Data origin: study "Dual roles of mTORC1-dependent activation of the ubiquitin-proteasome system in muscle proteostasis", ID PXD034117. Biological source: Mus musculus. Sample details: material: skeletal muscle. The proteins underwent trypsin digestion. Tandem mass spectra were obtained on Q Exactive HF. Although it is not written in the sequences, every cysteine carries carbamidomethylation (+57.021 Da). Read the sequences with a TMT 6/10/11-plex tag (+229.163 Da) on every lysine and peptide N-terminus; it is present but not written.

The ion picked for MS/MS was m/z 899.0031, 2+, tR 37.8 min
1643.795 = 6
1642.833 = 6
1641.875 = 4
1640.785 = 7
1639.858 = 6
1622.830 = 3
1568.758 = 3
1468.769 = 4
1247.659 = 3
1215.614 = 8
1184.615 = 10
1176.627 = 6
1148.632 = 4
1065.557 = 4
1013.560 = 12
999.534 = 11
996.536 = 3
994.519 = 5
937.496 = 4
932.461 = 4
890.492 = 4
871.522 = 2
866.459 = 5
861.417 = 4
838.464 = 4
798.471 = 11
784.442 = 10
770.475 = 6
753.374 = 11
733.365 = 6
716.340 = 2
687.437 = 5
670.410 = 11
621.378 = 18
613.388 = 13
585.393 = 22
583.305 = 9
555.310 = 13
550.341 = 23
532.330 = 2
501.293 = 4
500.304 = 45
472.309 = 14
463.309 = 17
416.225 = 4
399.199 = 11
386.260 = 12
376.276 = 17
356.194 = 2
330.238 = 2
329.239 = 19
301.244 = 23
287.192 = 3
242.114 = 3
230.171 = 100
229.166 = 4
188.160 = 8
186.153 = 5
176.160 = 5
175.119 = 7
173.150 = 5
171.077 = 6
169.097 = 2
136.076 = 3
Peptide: VGNIGQTNYASSK (near certain, 99%)
Molecular formula: C72[13C]8H131N19[15N]2O25 | Monoisotopic mass: 1795.9834 Da | Precursor mass error: +4.6 ppm | Bonds covered: 11 of 12 | Species: Mus musculus | Precursor neutral mass: 1795.992 Da
Fragment ions:
* 376.276 = y1
* 463.309 = y2
* 550.341 = y3
* 621.378 = y4
* 784.442 = y5
* 999.534 = y7
* 1184.615 = y9
* 1468.769 = y12
* 329.239 = b1
* 386.260 = b2
* 500.304 = b3
* 613.388 = b4
* 670.410 = b5
* 798.471 = b6
* 1013.560 = b8
* 1176.627 = b9
* 1247.659 = b10
* 532.330 = y3-H2O
* 996.536 = b8-NH3
* 301.244 = a1
* 472.309 = a3
* 585.393 = a4
* 770.475 = a6
* 1148.632 = a9
* 890.492 = prec-NH3^2
* 136.076 = imm Y
* 230.171 = intact tag